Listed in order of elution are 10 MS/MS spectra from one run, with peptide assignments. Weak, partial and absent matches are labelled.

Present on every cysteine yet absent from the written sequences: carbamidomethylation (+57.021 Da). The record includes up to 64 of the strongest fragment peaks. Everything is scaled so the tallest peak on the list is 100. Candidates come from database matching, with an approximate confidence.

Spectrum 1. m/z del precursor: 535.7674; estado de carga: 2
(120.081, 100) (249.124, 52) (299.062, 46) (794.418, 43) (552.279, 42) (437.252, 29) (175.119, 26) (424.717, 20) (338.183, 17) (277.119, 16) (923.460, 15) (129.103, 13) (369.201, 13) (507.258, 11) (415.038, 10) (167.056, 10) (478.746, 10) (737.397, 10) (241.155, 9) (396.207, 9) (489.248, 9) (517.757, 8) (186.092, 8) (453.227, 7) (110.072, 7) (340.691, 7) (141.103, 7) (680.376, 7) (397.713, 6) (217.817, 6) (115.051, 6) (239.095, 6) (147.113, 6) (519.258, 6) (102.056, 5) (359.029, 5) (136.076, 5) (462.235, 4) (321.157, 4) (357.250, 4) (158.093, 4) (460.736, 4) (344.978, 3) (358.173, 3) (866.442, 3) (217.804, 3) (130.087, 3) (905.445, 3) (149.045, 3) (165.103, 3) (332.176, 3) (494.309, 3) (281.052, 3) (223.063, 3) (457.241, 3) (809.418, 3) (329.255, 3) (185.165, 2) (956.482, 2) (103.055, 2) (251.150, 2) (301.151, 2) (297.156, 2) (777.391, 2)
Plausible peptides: {"FEK(gg)DVYR": "secure"}
Chemical formula: C48H71N13O15 | Mass error: +0.9 ppm | Residues whose order the peaks leave open: none
Interpreted peaks:
(120.081, 100)[F immonium] (249.124, 52)[a2] (299.062, 46)[?] (794.418, 43)[y5] (552.279, 42)[y4] (437.252, 29)[y3] (175.119, 26)[y1] (424.717, 20)[?] (338.183, 17)[y2] (277.119, 16)[b2] (923.460, 15)[y6] (129.103, 13)[?] (369.201, 13)[?] (507.258, 11)[?] (415.038, 10)[?] (167.056, 10)[?] (478.746, 10)[?] (737.397, 10)[?] (241.155, 9)[?] (396.207, 9)[?] (489.248, 9)[?] (517.757, 8)[?] (186.092, 8)[?] (453.227, 7)[y6-18^2+] (110.072, 7)[?] (340.691, 7)[?] (141.103, 7)[?] (680.376, 7)[?] (397.713, 6)[y5^2+] (217.817, 6)[?] (115.051, 6)[?] (239.095, 6)[?] (147.113, 6)[?] (519.258, 6)[b3] (102.056, 5)[E immonium] (359.029, 5)[?] (136.076, 5)[Y immonium] (462.235, 4)[y6^2+] (321.157, 4)[y2-17] (357.250, 4)[?] (158.093, 4)[y1-17] (460.736, 4)[?] (344.978, 3)[?] (358.173, 3)[b5-18^2+] (866.442, 3)[?] (217.804, 3)[?] (130.087, 3)[?] (905.445, 3)[y6-18] (149.045, 3)[?] (165.103, 3)[?] (332.176, 3)[?] (494.309, 3)[?] (281.052, 3)[?] (223.063, 3)[?] (457.241, 3)[K(gg)DV internal] (809.418, 3)[?] (329.255, 3)[?] (185.165, 2)[?] (956.482, 2)[?] (103.055, 2)[?] (251.150, 2)[?] (301.151, 2)[?] (297.156, 2)[?] (777.391, 2)[y5-17]

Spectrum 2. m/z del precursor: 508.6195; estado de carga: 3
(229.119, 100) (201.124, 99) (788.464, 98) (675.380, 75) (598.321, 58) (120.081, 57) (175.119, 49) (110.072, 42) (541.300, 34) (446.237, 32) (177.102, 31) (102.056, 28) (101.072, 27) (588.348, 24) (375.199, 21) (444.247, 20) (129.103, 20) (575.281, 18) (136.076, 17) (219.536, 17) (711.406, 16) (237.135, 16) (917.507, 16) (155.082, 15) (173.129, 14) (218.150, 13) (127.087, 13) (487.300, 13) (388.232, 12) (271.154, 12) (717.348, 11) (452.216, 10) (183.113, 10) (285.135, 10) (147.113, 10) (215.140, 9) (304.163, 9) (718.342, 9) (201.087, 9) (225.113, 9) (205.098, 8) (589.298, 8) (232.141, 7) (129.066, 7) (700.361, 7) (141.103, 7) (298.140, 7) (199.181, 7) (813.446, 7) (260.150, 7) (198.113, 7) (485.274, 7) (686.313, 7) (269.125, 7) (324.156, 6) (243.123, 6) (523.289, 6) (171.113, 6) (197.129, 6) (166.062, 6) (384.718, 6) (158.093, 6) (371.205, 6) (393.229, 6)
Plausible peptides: {"LSQK(gg)ELLGPPEAK": "secure"}
Chemical formula: C67H114N18O22 | Mass error: +0.8 ppm | Residues whose order the peaks leave open: L1-S2, Q3-E5, P10-E11
Interpreted peaks:
(229.119, 100)[?] (201.124, 99)[b2] (788.464, 98)[?] (675.380, 75)[?] (598.321, 58)[y6] (120.081, 57)[?] (175.119, 49)[?] (110.072, 42)[?] (541.300, 34)[y5] (446.237, 32)[?] (177.102, 31)[?] (102.056, 28)[E immonium] (101.072, 27)[Q immonium] (588.348, 24)[?] (375.199, 21)[?] (444.247, 20)[y4] (129.103, 20)[y1-18] (575.281, 18)[?] (136.076, 17)[?] (219.536, 17)[?] (711.406, 16)[y7] (237.135, 16)[?] (917.507, 16)[?] (155.082, 15)[?] (173.129, 14)[a2] (218.150, 13)[y2] (127.087, 13)[?] (487.300, 13)[?] (388.232, 12)[?] (271.154, 12)[y5^2+] (717.348, 11)[?] (452.216, 10)[?] (183.113, 10)[b2-18] (285.135, 10)[?] (147.113, 10)[y1] (215.140, 9)[?] (304.163, 9)[?] (718.342, 9)[?] (201.087, 9)[?] (225.113, 9)[?] (205.098, 8)[?] (589.298, 8)[?] (232.141, 7)[?] (129.066, 7)[?] (700.361, 7)[b5] (141.103, 7)[?] (298.140, 7)[PEA internal] (199.181, 7)[?] (813.446, 7)[b6] (260.150, 7)[?] (198.113, 7)[?] (485.274, 7)[K(gg)EL internal] (686.313, 7)[?] (269.125, 7)[?] (324.156, 6)[PPE internal] (243.123, 6)[?] (523.289, 6)[y5-18] (171.113, 6)[?] (197.129, 6)[?] (166.062, 6)[?] (384.718, 6)[?] (158.093, 6)[?] (371.205, 6)[?] (393.229, 6)[?]
Looks chimeric with: VELSTVNVR, 2+, precursor 508.79. Ions: 175.119 y1, 229.119 b2, 388.232 y3, 487.300 y4, 588.348 y5, 675.380 y6, 788.464 y7, 917.507 y8

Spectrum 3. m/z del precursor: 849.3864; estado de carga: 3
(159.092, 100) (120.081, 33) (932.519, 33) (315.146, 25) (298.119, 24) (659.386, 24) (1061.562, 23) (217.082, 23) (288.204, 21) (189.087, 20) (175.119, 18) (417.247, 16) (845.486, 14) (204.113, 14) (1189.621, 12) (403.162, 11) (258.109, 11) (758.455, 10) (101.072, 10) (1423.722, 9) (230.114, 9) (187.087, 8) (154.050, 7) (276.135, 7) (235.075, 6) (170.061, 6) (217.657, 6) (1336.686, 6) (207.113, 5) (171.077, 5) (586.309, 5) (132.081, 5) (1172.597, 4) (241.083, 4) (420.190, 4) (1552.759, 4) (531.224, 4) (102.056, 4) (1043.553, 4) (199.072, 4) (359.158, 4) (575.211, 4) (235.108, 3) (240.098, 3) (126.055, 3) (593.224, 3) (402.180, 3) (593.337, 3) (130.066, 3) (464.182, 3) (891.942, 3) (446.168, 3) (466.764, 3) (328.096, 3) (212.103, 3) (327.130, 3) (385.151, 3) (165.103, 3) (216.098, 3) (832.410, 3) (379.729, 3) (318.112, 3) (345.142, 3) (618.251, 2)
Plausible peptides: {"SEWQSM(ox)TQESFQESSVK(gg)ELR": "secure"}
Chemical formula: C106H164N30O41S | Mass error: -0.7 ppm | Residues whose order the peaks leave open: S1-E2, M6-Q8
Interpreted peaks:
(159.092, 100)[W immonium] (120.081, 33)[F immonium] (932.519, 33)[y7] (315.146, 25)[WQ internal] (298.119, 24)[?] (659.386, 24)[y4] (1061.562, 23)[y8] (217.082, 23)[b2] (288.204, 21)[y2] (189.087, 20)[a2] (175.119, 18)[y1] (417.247, 16)[y3] (845.486, 14)[y6] (204.113, 14)[?] (1189.621, 12)[y9] (403.162, 11)[b3] (258.109, 11)[QE internal] (758.455, 10)[y5] (101.072, 10)[Q immonium] (1423.722, 9)[y11] (230.114, 9)[TQ internal] (187.087, 8)[?] (154.050, 7)[?] (276.135, 7)[FQ internal] (235.075, 6)[SM(ox) internal] (170.061, 6)[?] (217.657, 6)[?] (1336.686, 6)[y10] (207.113, 5)[SF-28 internal] (171.077, 5)[?] (586.309, 5)[y9-18^2+] (132.081, 5)[?] (1172.597, 4)[y9-17] (241.083, 4)[?] (420.190, 4)[?] (1552.759, 4)[y12] (531.224, 4)[b4] (102.056, 4)[E immonium] (1043.553, 4)[y8-18] (199.072, 4)[b2-18] (359.158, 4)[TQE internal] (575.211, 4)[?] (235.108, 3)[SF internal] (240.098, 3)[QE-18 internal] (126.055, 3)[?] (593.224, 3)[?] (402.180, 3)[WQS internal] (593.337, 3)[?] (130.066, 3)[?] (464.182, 3)[QSM(ox)T internal] (891.942, 3)[?] (446.168, 3)[?] (466.764, 3)[y7^2+] (328.096, 3)[?] (212.103, 3)[TQ-18 internal] (327.130, 3)[QES-18 internal] (385.151, 3)[b3-18] (165.103, 3)[?] (216.098, 3)[QS internal] (832.410, 3)[y13-17^2+] (379.729, 3)[y5^2+] (318.112, 3)[?] (345.142, 3)[QES internal] (618.251, 2)[b5]

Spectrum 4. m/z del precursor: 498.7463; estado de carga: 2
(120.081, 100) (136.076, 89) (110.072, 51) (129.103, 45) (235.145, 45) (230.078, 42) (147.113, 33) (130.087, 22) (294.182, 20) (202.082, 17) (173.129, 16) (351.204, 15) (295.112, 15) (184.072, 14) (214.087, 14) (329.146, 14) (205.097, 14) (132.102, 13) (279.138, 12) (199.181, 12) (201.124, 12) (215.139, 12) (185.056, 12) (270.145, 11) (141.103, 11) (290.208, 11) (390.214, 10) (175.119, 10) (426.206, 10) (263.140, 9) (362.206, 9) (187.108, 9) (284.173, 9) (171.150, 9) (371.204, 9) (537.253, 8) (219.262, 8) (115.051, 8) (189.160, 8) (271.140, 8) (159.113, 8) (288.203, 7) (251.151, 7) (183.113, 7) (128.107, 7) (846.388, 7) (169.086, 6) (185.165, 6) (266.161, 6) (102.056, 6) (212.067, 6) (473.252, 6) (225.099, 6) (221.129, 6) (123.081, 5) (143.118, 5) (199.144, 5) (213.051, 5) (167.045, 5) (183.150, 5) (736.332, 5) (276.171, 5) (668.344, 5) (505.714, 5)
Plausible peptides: {"NDVK(gg)FM(ox)L": "secure"}
Chemical formula: C43H69N11O14S | Mass error: +3.4 ppm | Residues whose order the peaks leave open: N1-D2
Interpreted peaks:
(120.081, 100)[F immonium] (136.076, 89)[?] (110.072, 51)[?] (129.103, 45)[?] (235.145, 45)[?] (230.078, 42)[b2] (147.113, 33)[?] (130.087, 22)[?] (294.182, 20)[?] (202.082, 17)[a2] (173.129, 16)[?] (351.204, 15)[?] (295.112, 15)[?] (184.072, 14)[?] (214.087, 14)[?] (329.146, 14)[b3] (205.097, 14)[?] (132.102, 13)[y1] (279.138, 12)[y2] (199.181, 12)[?] (201.124, 12)[?] (215.139, 12)[y2-64] (185.056, 12)[?] (270.145, 11)[?] (141.103, 11)[?] (290.208, 11)[?] (390.214, 10)[?] (175.119, 10)[?] (426.206, 10)[y3] (263.140, 9)[?] (362.206, 9)[y3-64] (187.108, 9)[?] (284.173, 9)[?] (171.150, 9)[?] (371.204, 9)[?] (537.253, 8)[K(gg)FM(ox) internal] (219.262, 8)[?] (115.051, 8)[?] (189.160, 8)[?] (271.140, 8)[?] (159.113, 8)[?] (288.203, 7)[?] (251.151, 7)[?] (183.113, 7)[?] (128.107, 7)[?] (846.388, 7)[?] (169.086, 6)[?] (185.165, 6)[?] (266.161, 6)[?] (102.056, 6)[?] (212.067, 6)[b2-18] (473.252, 6)[?] (225.099, 6)[?] (221.129, 6)[?] (123.081, 5)[?] (143.118, 5)[?] (199.144, 5)[?] (213.051, 5)[b2-17] (167.045, 5)[?] (183.150, 5)[?] (736.332, 5)[?] (276.171, 5)[?] (668.344, 5)[y4] (505.714, 5)[?]

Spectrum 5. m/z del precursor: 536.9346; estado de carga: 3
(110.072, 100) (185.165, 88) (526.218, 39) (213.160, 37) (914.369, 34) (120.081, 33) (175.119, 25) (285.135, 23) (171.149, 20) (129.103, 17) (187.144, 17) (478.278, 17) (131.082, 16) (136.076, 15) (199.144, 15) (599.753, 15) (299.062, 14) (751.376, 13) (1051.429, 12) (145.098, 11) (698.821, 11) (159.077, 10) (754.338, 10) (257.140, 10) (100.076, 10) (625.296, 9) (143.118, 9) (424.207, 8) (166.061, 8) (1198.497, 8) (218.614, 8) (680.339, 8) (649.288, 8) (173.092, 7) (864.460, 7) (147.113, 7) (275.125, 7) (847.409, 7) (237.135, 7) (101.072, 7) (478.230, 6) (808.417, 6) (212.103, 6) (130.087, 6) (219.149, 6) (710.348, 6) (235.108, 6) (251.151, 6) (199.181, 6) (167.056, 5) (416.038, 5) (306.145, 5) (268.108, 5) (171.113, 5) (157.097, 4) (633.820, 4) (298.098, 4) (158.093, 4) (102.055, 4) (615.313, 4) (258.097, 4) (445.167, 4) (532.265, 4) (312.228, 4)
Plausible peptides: {"VIVVFHCEFSSER": "secure"}
Chemical formula: C72H109N19O21S | Mass error: +3.3 ppm | Residues whose order the peaks leave open: V1-I2, S10-E12
Interpreted peaks:
(110.072, 100)[H immonium] (185.165, 88)[a2] (526.218, 39)[y8^2+] (213.160, 37)[b2] (914.369, 34)[y7] (120.081, 33)[F immonium] (175.119, 25)[y1] (285.135, 23)[FH internal] (171.149, 20)[VV-28 internal] (129.103, 17)[?] (187.144, 17)[?] (478.278, 17)[?] (131.082, 16)[?] (136.076, 15)[?] (199.144, 15)[VV internal] (599.753, 15)[y9^2+] (299.062, 14)[?] (751.376, 13)[?] (1051.429, 12)[y8] (145.098, 11)[?] (698.821, 11)[y11^2+] (159.077, 10)[?] (754.338, 10)[y6] (257.140, 10)[FH-28 internal] (100.076, 10)[?] (625.296, 9)[y5] (143.118, 9)[?] (424.207, 8)[?] (166.061, 8)[?] (1198.497, 8)[y9] (218.614, 8)[?] (680.339, 8)[?] (649.288, 8)[y10^2+] (173.092, 7)[?] (864.460, 7)[?] (147.113, 7)[?] (275.125, 7)[?] (847.409, 7)[?] (237.135, 7)[?] (101.072, 7)[?] (478.230, 6)[y4] (808.417, 6)[?] (212.103, 6)[?] (130.087, 6)[?] (219.149, 6)[?] (710.348, 6)[?] (235.108, 6)[FS internal] (251.151, 6)[?] (199.181, 6)[?] (167.056, 5)[?] (416.038, 5)[?] (306.145, 5)[?] (268.108, 5)[?] (171.113, 5)[?] (157.097, 4)[?] (633.820, 4)[?] (298.098, 4)[HC internal] (158.093, 4)[y1-17] (102.055, 4)[E immonium] (615.313, 4)[?] (258.097, 4)[?] (445.167, 4)[FHC internal] (532.265, 4)[?] (312.228, 4)[b3]

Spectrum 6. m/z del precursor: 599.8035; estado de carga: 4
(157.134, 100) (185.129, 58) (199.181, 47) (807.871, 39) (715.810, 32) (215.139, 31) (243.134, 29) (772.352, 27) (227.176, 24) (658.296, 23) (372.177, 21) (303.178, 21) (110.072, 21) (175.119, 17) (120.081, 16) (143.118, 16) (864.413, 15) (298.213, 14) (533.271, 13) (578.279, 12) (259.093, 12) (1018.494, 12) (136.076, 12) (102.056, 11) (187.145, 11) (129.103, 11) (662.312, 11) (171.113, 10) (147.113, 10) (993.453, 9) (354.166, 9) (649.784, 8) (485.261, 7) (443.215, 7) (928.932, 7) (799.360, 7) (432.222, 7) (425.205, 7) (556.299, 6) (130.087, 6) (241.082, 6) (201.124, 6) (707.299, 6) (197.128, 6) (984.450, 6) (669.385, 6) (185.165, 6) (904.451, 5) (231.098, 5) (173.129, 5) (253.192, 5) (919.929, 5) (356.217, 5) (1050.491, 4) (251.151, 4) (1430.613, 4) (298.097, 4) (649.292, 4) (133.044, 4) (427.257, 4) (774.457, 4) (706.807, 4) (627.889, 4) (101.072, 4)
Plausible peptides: {"ALILEEIAIDCHNK(gg)ETEQR": "secure"}
Chemical formula: C100H166N30O36S | Mass error: +2.0 ppm | Residues whose order the peaks leave open: A1-L2
Interpreted peaks:
(157.134, 100)[a2] (185.129, 58)[b2] (199.181, 47)[LI-28 internal] (807.871, 39)[y12^2+] (715.810, 32)[y10^2+] (215.139, 31)[LE-28 internal] (243.134, 29)[LE internal] (772.352, 27)[y11^2+] (227.176, 24)[LI internal] (658.296, 23)[y9^2+] (372.177, 21)[LEE internal] (303.178, 21)[y2] (110.072, 21)[H immonium] (175.119, 17)[y1] (120.081, 16)[?] (143.118, 16)[?] (864.413, 15)[y13^2+] (298.213, 14)[b3] (533.271, 13)[y4] (578.279, 12)[y8^2+] (259.093, 12)[EE internal] (1018.494, 12)[y7] (136.076, 12)[?] (102.056, 11)[E immonium] (187.145, 11)[?] (129.103, 11)[?] (662.312, 11)[y5] (171.113, 10)[?] (147.113, 10)[?] (993.453, 9)[y15^2+] (354.166, 9)[LEE-18 internal] (649.784, 8)[y9-17^2+] (485.261, 7)[ILEE internal] (443.215, 7)[EEIA internal] (928.932, 7)[y14^2+] (799.360, 7)[y12-17^2+] (432.222, 7)[y3] (425.205, 7)[?] (556.299, 6)[?] (130.087, 6)[?] (241.082, 6)[EE-18 internal] (201.124, 6)[?] (707.299, 6)[y10-17^2+] (197.128, 6)[?] (984.450, 6)[y15-18^2+] (669.385, 6)[b6] (185.165, 6)[?] (904.451, 5)[y6] (231.098, 5)[ET internal] (173.129, 5)[?] (253.192, 5)[?] (919.929, 5)[y14-18^2+] (356.217, 5)[ILE internal] (1050.491, 4)[?] (251.151, 4)[?] (1430.613, 4)[y10] (298.097, 4)[CH internal] (649.292, 4)[y9-18^2+] (133.044, 4)[C(cam) immonium] (427.257, 4)[EIAI internal] (774.457, 4)[?] (706.807, 4)[y10-18^2+] (627.889, 4)[?] (101.072, 4)[Q immonium]

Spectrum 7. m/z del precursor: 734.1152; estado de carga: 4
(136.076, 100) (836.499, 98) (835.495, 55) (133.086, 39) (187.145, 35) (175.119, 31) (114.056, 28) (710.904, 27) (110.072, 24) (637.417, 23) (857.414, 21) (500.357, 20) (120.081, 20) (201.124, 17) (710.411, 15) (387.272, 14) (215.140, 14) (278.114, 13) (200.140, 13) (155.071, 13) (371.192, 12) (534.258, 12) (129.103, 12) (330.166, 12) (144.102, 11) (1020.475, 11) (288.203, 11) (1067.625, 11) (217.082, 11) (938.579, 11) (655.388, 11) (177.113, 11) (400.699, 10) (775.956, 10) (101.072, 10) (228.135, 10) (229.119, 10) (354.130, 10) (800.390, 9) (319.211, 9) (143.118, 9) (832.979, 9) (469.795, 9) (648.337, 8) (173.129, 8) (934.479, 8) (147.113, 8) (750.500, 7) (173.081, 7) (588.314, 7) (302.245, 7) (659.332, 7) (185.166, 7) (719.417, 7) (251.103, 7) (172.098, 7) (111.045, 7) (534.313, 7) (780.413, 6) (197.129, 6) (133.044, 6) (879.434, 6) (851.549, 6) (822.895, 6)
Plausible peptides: {"EK(gg)ITAQSIEELCAVNLYGPDAQVDR": "uncertain"}
Interpreted peaks:
(136.076, 100)[Y immonium] (836.499, 98)[?] (835.495, 55)[?] (133.086, 39)[?] (187.145, 35)[?] (175.119, 31)[y1] (114.056, 28)[?] (710.904, 27)[?] (110.072, 24)[?] (637.417, 23)[?] (857.414, 21)[y8] (500.357, 20)[?] (120.081, 20)[?] (201.124, 17)[?] (710.411, 15)[?] (387.272, 14)[?] (215.140, 14)[?] (278.114, 13)[?] (200.140, 13)[?] (155.071, 13)[?] (371.192, 12)[?] (534.258, 12)[?] (129.103, 12)[?] (330.166, 12)[?] (144.102, 11)[?] (1020.475, 11)[y9] (288.203, 11)[?] (1067.625, 11)[?] (217.082, 11)[?] (938.579, 11)[?] (655.388, 11)[?] (177.113, 11)[?] (400.699, 10)[y7^2+] (775.956, 10)[?] (101.072, 10)[Q immonium] (228.135, 10)[?] (229.119, 10)[?] (354.130, 10)[?] (800.390, 9)[y7] (319.211, 9)[?] (143.118, 9)[?] (832.979, 9)[?] (469.795, 9)[?] (648.337, 8)[?] (173.129, 8)[?] (934.479, 8)[?] (147.113, 8)[?] (750.500, 7)[?] (173.081, 7)[?] (588.314, 7)[y5] (302.245, 7)[?] (659.332, 7)[?] (185.166, 7)[?] (719.417, 7)[?] (251.103, 7)[?] (172.098, 7)[?] (111.045, 7)[?] (534.313, 7)[?] (780.413, 6)[?] (197.129, 6)[?] (133.044, 6)[C(cam) immonium] (879.434, 6)[?] (851.549, 6)[?] (822.895, 6)[?]

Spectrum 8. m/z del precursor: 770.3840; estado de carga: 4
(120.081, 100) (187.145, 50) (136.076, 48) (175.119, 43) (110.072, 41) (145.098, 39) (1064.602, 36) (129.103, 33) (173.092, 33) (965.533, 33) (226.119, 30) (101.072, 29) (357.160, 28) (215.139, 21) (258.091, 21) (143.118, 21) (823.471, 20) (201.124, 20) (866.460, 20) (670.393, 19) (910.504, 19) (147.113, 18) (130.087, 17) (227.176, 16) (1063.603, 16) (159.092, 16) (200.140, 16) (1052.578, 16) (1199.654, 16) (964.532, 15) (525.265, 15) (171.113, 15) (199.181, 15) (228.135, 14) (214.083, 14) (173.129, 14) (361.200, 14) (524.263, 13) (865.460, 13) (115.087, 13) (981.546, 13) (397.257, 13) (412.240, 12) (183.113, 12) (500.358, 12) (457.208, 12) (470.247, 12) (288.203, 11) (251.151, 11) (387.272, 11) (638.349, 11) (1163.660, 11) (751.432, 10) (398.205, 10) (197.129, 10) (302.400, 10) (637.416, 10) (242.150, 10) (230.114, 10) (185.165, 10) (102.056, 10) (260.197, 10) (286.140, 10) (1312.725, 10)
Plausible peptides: {"TAGSVCLLM(ox)QVSM(ox)PCVLFAASPSELHLK": "probable"}
Chemical formula: C133H220N34O41S4 | Mass error: +0.4 ppm | Residues whose order the peaks leave open: T1-A2, S4-V16, P22-L25
Interpreted peaks:
(120.081, 100)[F immonium] (187.145, 50)[?] (136.076, 48)[?] (175.119, 43)[?] (110.072, 41)[H immonium] (145.098, 39)[a2] (1064.602, 36)[?] (129.103, 33)[y1-18] (173.092, 33)[b2] (965.533, 33)[?] (226.119, 30)[?] (101.072, 29)[Q immonium] (357.160, 28)[PCV internal] (215.139, 21)[?] (258.091, 21)[?] (143.118, 21)[?] (823.471, 20)[y7] (201.124, 20)[?] (866.460, 20)[?] (670.393, 19)[?] (910.504, 19)[y8] (147.113, 18)[y1] (130.087, 17)[y1-17] (227.176, 16)[?] (1063.603, 16)[?] (159.092, 16)[?] (200.140, 16)[?] (1052.578, 16)[y10] (1199.654, 16)[y11] (964.532, 15)[?] (525.265, 15)[?] (171.113, 15)[?] (199.181, 15)[?] (228.135, 14)[?] (214.083, 14)[?] (173.129, 14)[?] (361.200, 14)[?] (524.263, 13)[?] (865.460, 13)[?] (115.087, 13)[?] (981.546, 13)[y9] (397.257, 13)[y3] (412.240, 12)[y7^2+] (183.113, 12)[?] (500.358, 12)[?] (457.208, 12)[?] (470.247, 12)[PCVL internal] (288.203, 11)[?] (251.151, 11)[?] (387.272, 11)[?] (638.349, 11)[?] (1163.660, 11)[?] (751.432, 10)[?] (398.205, 10)[b5-18] (197.129, 10)[?] (302.400, 10)[?] (637.416, 10)[?] (242.150, 10)[?] (230.114, 10)[b3] (185.165, 10)[?] (102.056, 10)[E immonium] (260.197, 10)[y2] (286.140, 10)[?] (1312.725, 10)[y12]

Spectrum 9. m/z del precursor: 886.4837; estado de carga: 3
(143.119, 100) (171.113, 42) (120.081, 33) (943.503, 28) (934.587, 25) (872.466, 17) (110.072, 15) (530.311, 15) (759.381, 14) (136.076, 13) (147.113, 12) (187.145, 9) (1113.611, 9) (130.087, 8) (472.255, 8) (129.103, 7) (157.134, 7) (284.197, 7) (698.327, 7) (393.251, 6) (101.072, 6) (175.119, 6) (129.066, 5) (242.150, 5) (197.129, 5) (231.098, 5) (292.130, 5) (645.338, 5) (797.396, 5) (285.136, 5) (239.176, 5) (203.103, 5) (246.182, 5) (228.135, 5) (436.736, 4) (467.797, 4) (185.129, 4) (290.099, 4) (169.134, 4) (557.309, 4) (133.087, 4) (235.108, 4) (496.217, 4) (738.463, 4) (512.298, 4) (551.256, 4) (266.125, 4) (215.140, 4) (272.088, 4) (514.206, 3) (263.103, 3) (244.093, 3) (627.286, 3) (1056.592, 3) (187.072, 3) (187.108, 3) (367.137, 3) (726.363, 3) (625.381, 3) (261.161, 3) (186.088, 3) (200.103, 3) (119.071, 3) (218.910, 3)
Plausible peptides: {"TEEGK(gg)TLFLEYQAVPVILSHLR": "probable"}
Chemical formula: C121H193N31O36 | Mass error: +2.6 ppm | Residues whose order the peaks leave open: T1-E2, E3-V14, P15-V16, S19-L21
Interpreted peaks:
(143.119, 100)[?] (171.113, 42)[?] (120.081, 33)[F immonium] (943.503, 28)[?] (934.587, 25)[y8] (872.466, 17)[?] (110.072, 15)[H immonium] (530.311, 15)[?] (759.381, 14)[?] (136.076, 13)[Y immonium] (147.113, 12)[?] (187.145, 9)[?] (1113.611, 9)[?] (130.087, 8)[?] (472.255, 8)[?] (129.103, 7)[?] (157.134, 7)[?] (284.197, 7)[?] (698.327, 7)[?] (393.251, 6)[?] (101.072, 6)[Q immonium] (175.119, 6)[y1] (129.066, 5)[?] (242.150, 5)[?] (197.129, 5)[?] (231.098, 5)[b2] (292.130, 5)[?] (645.338, 5)[?] (797.396, 5)[?] (285.136, 5)[?] (239.176, 5)[?] (203.103, 5)[a2] (246.182, 5)[?] (228.135, 5)[?] (436.736, 4)[?] (467.797, 4)[y8^2+] (185.129, 4)[?] (290.099, 4)[?] (169.134, 4)[?] (557.309, 4)[?] (133.087, 4)[?] (235.108, 4)[?] (496.217, 4)[?] (738.463, 4)[y6] (512.298, 4)[y4] (551.256, 4)[?] (266.125, 4)[?] (215.140, 4)[?] (272.088, 4)[?] (514.206, 3)[?] (263.103, 3)[?] (244.093, 3)[?] (627.286, 3)[?] (1056.592, 3)[?] (187.072, 3)[?] (187.108, 3)[?] (367.137, 3)[?] (726.363, 3)[?] (625.381, 3)[y5] (261.161, 3)[?] (186.088, 3)[?] (200.103, 3)[?] (119.071, 3)[?] (218.910, 3)[?]

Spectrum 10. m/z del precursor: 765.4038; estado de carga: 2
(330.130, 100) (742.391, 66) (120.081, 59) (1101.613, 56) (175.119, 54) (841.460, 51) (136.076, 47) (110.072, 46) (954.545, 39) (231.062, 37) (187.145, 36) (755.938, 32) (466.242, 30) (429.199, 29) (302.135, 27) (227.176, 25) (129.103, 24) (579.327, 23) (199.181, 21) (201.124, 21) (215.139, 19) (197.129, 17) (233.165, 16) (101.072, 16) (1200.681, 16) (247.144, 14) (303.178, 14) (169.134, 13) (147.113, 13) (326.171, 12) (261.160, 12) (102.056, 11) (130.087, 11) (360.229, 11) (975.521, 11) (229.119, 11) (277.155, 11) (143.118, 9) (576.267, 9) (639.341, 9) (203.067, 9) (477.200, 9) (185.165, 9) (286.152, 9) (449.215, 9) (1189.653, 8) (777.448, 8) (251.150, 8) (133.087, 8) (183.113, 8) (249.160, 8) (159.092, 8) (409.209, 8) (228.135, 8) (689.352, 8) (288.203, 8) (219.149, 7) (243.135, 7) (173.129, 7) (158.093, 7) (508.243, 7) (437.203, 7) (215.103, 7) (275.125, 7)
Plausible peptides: {"DDVVFLVYLYQR": "secure"}
Chemical formula: C73H108N16O20 | Mass error: +0.3 ppm | Residues whose order the peaks leave open: none
Interpreted peaks:
(330.130, 100)[b3] (742.391, 66)[y5] (120.081, 59)[F immonium] (1101.613, 56)[y8] (175.119, 54)[y1] (841.460, 51)[y6] (136.076, 47)[Y immonium] (110.072, 46)[?] (954.545, 39)[y7] (231.062, 37)[b2] (187.145, 36)[?] (755.938, 32)[?] (466.242, 30)[y3] (429.199, 29)[b4] (302.135, 27)[a3] (227.176, 25)[?] (129.103, 24)[?] (579.327, 23)[y4] (199.181, 21)[?] (201.124, 21)[?] (215.139, 19)[?] (197.129, 17)[?] (233.165, 16)[FL-28 internal] (101.072, 16)[Q immonium] (1200.681, 16)[y9] (247.144, 14)[VF internal] (303.178, 14)[y2] (169.134, 13)[?] (147.113, 13)[?] (326.171, 12)[?] (261.160, 12)[FL internal] (102.056, 11)[?] (130.087, 11)[?] (360.229, 11)[VFL internal] (975.521, 11)[?] (229.119, 11)[?] (277.155, 11)[YL internal] (143.118, 9)[?] (576.267, 9)[b5] (639.341, 9)[?] (203.067, 9)[a2] (477.200, 9)[?] (185.165, 9)[?] (286.152, 9)[y2-17] (449.215, 9)[y3-17] (1189.653, 8)[?] (777.448, 8)[?] (251.150, 8)[?] (133.087, 8)[?] (183.113, 8)[?] (249.160, 8)[YL-28 internal] (159.092, 8)[?] (409.209, 8)[?] (228.135, 8)[?] (689.352, 8)[b6] (288.203, 8)[?] (219.149, 7)[VF-28 internal] (243.135, 7)[?] (173.129, 7)[?] (158.093, 7)[y1-17] (508.243, 7)[?] (437.203, 7)[?] (215.103, 7)[DV internal] (275.125, 7)[?]

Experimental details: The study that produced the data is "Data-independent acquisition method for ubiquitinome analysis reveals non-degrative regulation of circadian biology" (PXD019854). Taxonomy: Homo sapiens. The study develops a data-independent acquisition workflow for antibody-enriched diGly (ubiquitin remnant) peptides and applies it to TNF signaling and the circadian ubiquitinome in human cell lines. Recorded for this sample: strain: U2OS; material: cells; treatment: MG132 (proteasome inhibitor); dose: 10 µM; time: 4 h; medium: DMEM with 10% fetal bovine serum; extract: diGly (K-ε-GG) antibody enrichment; fraction: pool P2. Proteolytic enzyme: trypsin. Spectra were acquired by HCD fragmentation; the instrument was Q Exactive.